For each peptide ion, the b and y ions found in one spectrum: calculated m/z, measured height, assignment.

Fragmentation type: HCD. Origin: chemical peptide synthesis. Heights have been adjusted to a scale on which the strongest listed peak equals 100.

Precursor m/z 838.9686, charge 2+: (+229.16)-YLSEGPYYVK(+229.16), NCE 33
BEGIN PEAKS
376.276   100 y1
393.234   23 b1
475.344   23 y2
506.318   19 b2
593.350   11 b3
638.407   12 y3
722.392   19 b4
779.414   18 b5
801.471   8 y4
898.524   10 y5
955.545   19 y6
1039.530   8 b7
1171.620   13 y8
1202.593   10 b8
1284.704   12 y9
1301.661   14 b9
END PEAKS

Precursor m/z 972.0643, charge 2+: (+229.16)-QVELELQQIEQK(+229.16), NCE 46
BEGIN PEAKS
358.229   100 b1
376.276   20 y1
457.297   38 b2
504.334   15 y2
558.335   18 y7²⁺
586.340   80 b3
633.377   10 y3
699.424   28 b4
746.461   4 y4
828.466   42 b5
874.520   2 y5
941.551   9 b6
1069.609   5 b7
1197.668   1 b8
END PEAKS

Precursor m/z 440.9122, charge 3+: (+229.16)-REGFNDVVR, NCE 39
BEGIN PEAKS
175.119   32 y1
193.639   4 b1²⁺
258.161   3 b2²⁺
274.187   13 y2
286.671   2 b3²⁺
360.206   2 b4²⁺
373.256   23 y3
417.227   9 b5²⁺
474.740   100 b6²⁺
488.283   12 y4
524.275   9 b7²⁺
573.809   4 b8²⁺
602.326   10 y5
719.404   1 b4
749.394   1 y6
806.416   3 y7
935.458   2 y8
948.474   4 b6
END PEAKS

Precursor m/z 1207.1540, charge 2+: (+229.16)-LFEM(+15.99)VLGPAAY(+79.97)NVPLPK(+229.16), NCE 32
BEGIN PEAKS
343.254   10 b1
376.276   4 y1
473.328   100 y2
490.323   7 b2
586.413   3 y3
619.365   12 b3
683.465   70 y4
766.401   9 b4
782.534   6 y5
865.469   15 b5
896.577   3 y6
978.553   19 b6
1035.575   12 b7
1203.665   4 b9
1274.702   2 b10
1281.681   1 y9
1378.733   6 y10
1435.755   9 y11
1517.731   1 b11
1548.839   4 y12
1631.774   3 b12
1647.907   1 y13
1730.843   6 b13
1940.979   2 b15
END PEAKS

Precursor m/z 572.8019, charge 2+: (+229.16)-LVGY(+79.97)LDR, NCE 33
BEGIN PEAKS
175.119   100 y1
290.146   5 y2
343.254   35 b1
403.230   2 y3
442.323   23 b2
499.344   11 b3
646.260   2 y4
703.281   17 y5
742.374   21 b4
802.349   26 y6
855.458   13 b5
970.485   56 b6
END PEAKS

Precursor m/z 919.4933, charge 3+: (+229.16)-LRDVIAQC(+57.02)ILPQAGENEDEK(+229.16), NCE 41
BEGIN PEAKS
250.181   1 b2²⁺
307.695   32 b3²⁺
343.254   6 b1
357.229   8 b4²⁺
376.276   56 y1
413.771   11 b5²⁺
449.290   23 b6²⁺
505.318   83 y2
513.319   72 b7²⁺
593.334   100 b8²⁺
614.382   18 b3
620.345   32 y3
649.876   15 b9²⁺
673.325   3 y10²⁺
706.418   6 b10²⁺
713.451   6 b4
749.388   13 y4
826.535   10 b5
863.431   18 y5
897.572   20 b6
992.473   4 y6
1025.630   23 b7
1049.495   21 y7
1120.532   17 y8
1185.661   13 b8
1248.591   1 y9
1298.745   7 b9
1345.643   11 y10
1411.829   3 b10
END PEAKS

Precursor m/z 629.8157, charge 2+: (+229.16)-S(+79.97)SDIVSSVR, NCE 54
BEGIN PEAKS
175.119   100 y1
274.187   13 y2
361.219   7 y3
397.169   5 b1
448.251   11 y4
547.320   7 y5
599.228   23 b3
660.404   17 y6
712.312   4 b4
862.463   1 y8
END PEAKS

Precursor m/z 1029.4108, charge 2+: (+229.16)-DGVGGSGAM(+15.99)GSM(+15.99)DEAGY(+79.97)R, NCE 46
BEGIN PEAKS
175.119   71 y1
345.197   100 b1
402.219   98 b2
418.149   10 y2
475.170   16 y3
501.287   49 b3
546.207   59 y4
558.308   28 b4
615.330   24 b5
675.250   51 y5
702.362   24 b6
759.383   38 b7
790.277   11 y6
830.421   41 b8
END PEAKS

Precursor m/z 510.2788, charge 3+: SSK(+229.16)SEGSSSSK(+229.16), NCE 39
BEGIN PEAKS
175.071   16 b2
310.184   5 b4²⁺
376.276   53 y1
463.308   100 y2
532.329   54 b3
550.340   99 y3
619.361   27 b4
637.372   68 y4
677.883   10 y9²⁺
724.404   23 y5
748.404   23 b5
781.425   64 y6
805.425   15 b6
892.457   7 b7
910.468   5 y7
END PEAKS

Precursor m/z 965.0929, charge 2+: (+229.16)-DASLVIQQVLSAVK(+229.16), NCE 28
BEGIN PEAKS
345.197   32 b1
376.276   100 y1
416.234   21 b2
475.344   36 y2
503.266   23 b3
546.381   26 y3
616.350   42 b4
633.413   61 y4
715.419   88 b5
746.497   47 y5
828.503   77 b6
845.566   35 y6
973.624   33 y7
1084.620   41 b8
1101.683   60 y8
1183.688   50 b9
1214.767   65 y9
1296.772   32 b10
1313.835   28 y10
1383.804   18 b11
1553.910   25 b13
1584.989   12 y13
END PEAKS

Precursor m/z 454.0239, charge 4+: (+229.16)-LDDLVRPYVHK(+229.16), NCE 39
BEGIN PEAKS
257.171   56 y2²⁺
306.705   3 y3²⁺
343.254   7 b1
376.276   100 y1
388.237   2 y4²⁺
414.262   11 y8³⁺
436.763   8 y5²⁺
452.605   3 y9³⁺
458.281   20 b2
471.285   33 b6²⁺
513.335   43 y2
514.814   5 y6²⁺
519.811   8 b7²⁺
564.348   10 y7²⁺
573.308   51 b3
601.343   54 b8²⁺
612.403   3 y3
620.890   4 y8²⁺
650.877   24 b9²⁺
678.404   3 y9²⁺
686.392   12 b4
719.406   2 b10²⁺
735.917   8 y10²⁺
785.461   4 b5
872.519   2 y5
END PEAKS

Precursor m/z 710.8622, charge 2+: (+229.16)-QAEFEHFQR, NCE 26
BEGIN PEAKS
175.119   85 y1
303.178   14 y2
358.229   72 b1
429.266   27 b2
486.243   32 b6²⁺
558.308   42 b3
587.305   99 y4
623.806   28 b8²⁺
834.419   100 b5
863.416   44 y6
971.478   23 b6
992.458   20 y7
1063.496   77 y8
1118.547   18 b7
1246.605   47 b8
END PEAKS